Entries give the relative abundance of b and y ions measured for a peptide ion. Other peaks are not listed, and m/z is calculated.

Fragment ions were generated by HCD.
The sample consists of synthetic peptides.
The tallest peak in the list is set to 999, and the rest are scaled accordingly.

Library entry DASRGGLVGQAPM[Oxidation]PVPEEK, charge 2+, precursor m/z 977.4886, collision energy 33
147.1128(22) <y1>
276.1554(164) <y2>
405.1980(24) <y3>
430.2045(29) <b4>
471.2436(13) <b10^2>
502.2508(999) <y4>
506.7621(31) <b11^2>
544.2474(6) <b6>
555.2885(29) <b12^2>
601.3192(12) <y5>
628.8062(33) <b13^2>
657.3315(39) <b7>
698.3719(154) <y6>
726.8668(13) <b15^2>
756.3999(113) <b8>
813.4213(30) <b9>
845.4073(4) <y7>
919.9751(45) <y18^2>
941.4799(111) <b10>
942.4601(103) <y8>
1012.5170(315) <b11>
1013.4972(121) <y9>
1109.5698(14) <b12>
1141.5558(6) <y10>
1198.5773(21) <y11>
1256.6052(132) <b13>
1452.7263(192) <b15>

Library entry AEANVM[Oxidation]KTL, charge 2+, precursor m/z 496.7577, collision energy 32
132.1019(125) <y1>
201.0870(999) <b2>
233.1496(101) <y2>
272.1241(130) <b3>
304.1778(18) <y5^2>
361.1993(12) <y6^2>
361.2445(255) <y3>
380.6866(3) <b7^2>
386.1670(55) <b4>
396.7178(15) <y7^2>
431.2104(7) <b8^2>
461.2391(5) <y8^2>
485.2354(50) <b5>
508.2799(245) <y4>
607.3484(132) <y5>
632.2708(24) <b6>
721.3913(122) <y6>
760.3658(9) <b7>
792.4284(208) <y7>
861.4135(27) <b8>
921.4710(15) <y8>

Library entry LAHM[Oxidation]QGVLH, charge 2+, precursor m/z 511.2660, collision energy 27
156.0768(731) <y1>
269.1608(176) <y2>
322.1874(213) <b3>
419.2054(999) <y7^2>
454.7240(281) <y8^2>
597.2814(76) <b5>
700.3447(163) <y6>
753.3712(242) <b7>
837.4036(120) <y7>
866.4553(379) <b8>

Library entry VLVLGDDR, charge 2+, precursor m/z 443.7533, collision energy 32
175.1190(197) <y1>
213.1598(779) <b2>
288.1428(14) <y5^2>
290.1459(540) <y2>
312.2282(112) <b3>
337.6770(6) <y6^2>
405.1729(26) <y3>
462.1943(409) <y4>
575.2784(741) <y5>
674.3468(999) <y6>
787.4308(159) <y7>

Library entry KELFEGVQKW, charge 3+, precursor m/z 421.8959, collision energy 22
205.0972(98) <y1>
231.1290(87) <y3^2>
258.1448(94) <b2>
259.6523(17) <b4^2>
280.6632(160) <y4^2>
309.1739(129) <y5^2>
324.1736(137) <b5^2>
333.1921(265) <y2>
352.6843(80) <b6^2>
371.2289(423) <b3>
373.6952(20) <y6^2>
402.2185(19) <b7^2>
447.2294(37) <y7^2>
461.2507(883) <y3>
518.2973(896) <b4>
560.3191(180) <y4>
617.3406(838) <y5>
647.3399(240) <b5>
704.3614(999) <b6>
746.3832(72) <y6>
803.4298(61) <b7>
931.4883(28) <b8>

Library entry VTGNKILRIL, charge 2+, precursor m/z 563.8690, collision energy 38
132.1019(242) <y1>
201.1234(285) <b2>
245.1860(63) <y2>
401.2871(226) <y3>
435.3002(78) <y7^2>
441.7796(123) <b8^2>
463.8109(64) <y8^2>
514.3712(739) <y4>
627.4552(999) <y5>
755.5502(354) <y6>
926.6146(756) <y8>
1027.6622(299) <y9>

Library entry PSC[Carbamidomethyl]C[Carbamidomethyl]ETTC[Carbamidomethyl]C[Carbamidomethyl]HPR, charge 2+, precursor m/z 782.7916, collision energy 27
175.1190(58) <y1>
185.0921(106) <b2>
272.1717(838) <y2>
345.1227(193) <b3>
409.2306(246) <y3>
505.1534(75) <b4>
569.2613(210) <y4>
610.7339(104) <y9^2>
634.1960(223) <b5>
690.7492(999) <y10^2>
729.2919(359) <y5>
734.2653(833) <y11^2>
735.2437(96) <b6>
830.3396(476) <y6>
836.2913(42) <b7>
931.3873(741) <y7>
1060.4299(365) <y8>
1220.4606(559) <y9>
1293.4115(396) <b10>
1380.4912(267) <y10>
1390.4642(42) <b11>
1467.5232(267) <y11>

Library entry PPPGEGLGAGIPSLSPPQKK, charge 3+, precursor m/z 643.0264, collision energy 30
147.1128(84) <y1>
195.1128(25) <b2>
275.2078(21) <y2>
299.1896(30) <y5^2>
342.7056(13) <y6^2>
349.1870(16) <b4>
399.2476(19) <y7^2>
442.7636(18) <y8^2>
478.2296(58) <b5>
491.2900(999) <y9^2>
500.3191(34) <y4>
535.2511(33) <b6>
547.8320(11) <y10^2>
597.3719(328) <y5>
648.3351(42) <b7>
684.4039(193) <y6>
705.3566(91) <b8>
776.3937(70) <b9>
797.4880(79) <y7>
833.4152(488) <b10>
866.9832(65) <y18^2>
884.5200(93) <y8>
915.5096(30) <y19^2>
946.4993(330) <b11>
981.5728(563) <y9>
1130.5841(18) <b13>